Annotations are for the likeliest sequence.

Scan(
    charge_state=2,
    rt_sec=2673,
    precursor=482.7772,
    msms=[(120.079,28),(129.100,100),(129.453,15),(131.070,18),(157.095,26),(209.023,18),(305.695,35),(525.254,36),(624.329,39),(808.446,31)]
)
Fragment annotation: 624.329 -> y6+ | 808.446 -> y8+ +AL | 157.095 -> b2+ +GV | 129.100 -> a2+ | 120.079 -> immonium F
Interpretation: GVALVSGFSK
Posterior probability: 0.60
Other possibilities: none of these [0.40]
Neutral mass: 963.540 Da

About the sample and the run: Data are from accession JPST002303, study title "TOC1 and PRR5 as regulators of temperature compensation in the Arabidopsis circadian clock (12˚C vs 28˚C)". Sample origin: Arabidopsis thaliana. Protein cleavage by trypsin. The fragmentation method was HCD, and the measurements were made on Orbitrap Exploris 480.